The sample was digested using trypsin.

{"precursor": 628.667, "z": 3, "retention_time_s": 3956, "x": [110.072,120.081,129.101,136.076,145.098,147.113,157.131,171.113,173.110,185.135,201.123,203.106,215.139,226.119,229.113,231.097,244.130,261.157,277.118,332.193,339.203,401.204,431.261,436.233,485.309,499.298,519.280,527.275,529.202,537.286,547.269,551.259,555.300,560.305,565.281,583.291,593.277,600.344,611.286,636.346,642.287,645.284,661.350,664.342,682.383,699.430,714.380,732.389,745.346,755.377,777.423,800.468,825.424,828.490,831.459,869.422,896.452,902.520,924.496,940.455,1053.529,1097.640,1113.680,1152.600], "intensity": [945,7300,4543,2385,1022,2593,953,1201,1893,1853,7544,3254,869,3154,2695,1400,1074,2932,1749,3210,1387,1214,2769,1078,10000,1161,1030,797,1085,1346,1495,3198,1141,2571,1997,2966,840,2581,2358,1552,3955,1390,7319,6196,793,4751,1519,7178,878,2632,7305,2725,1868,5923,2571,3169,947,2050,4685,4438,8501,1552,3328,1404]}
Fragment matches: y1+ +K (147.113), y2+ +N (261.157), y3+ +A (332.193), y4+ +V (431.261), y5+ +E (560.305), y6+ +T (661.350), y7+ +A (732.389), y8+ +V (831.459), b5+ (551.259), b6+ +L (664.342), b7+ +L (777.423), b8+ +F (924.496), b9+ +E (1053.529), b9++ (527.275), b10+ +V (1152.600), y1-H2O+ (129.101), y2-NH3+ (244.130), y7-H2O+ (714.380), a2+ (201.123), a6+ (636.346), internal-VA (171.113), internal-TE (231.097), internal-FE (277.118), internal-EVAT (401.204), internal-IANH (436.233), imm H (110.072), imm F (120.081)
Match: DIANHLLFEVATEVANK
Posterior probability: 99%
Alternative assignments: -
Modified residues: none
Elemental formula: C84H134N22O27
Monoisotopic mass: 1882.9789 Da
Matched intensity: 52%
Bonds covered: 12 of 16
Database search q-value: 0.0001
Neutral mass: 1882.979 Da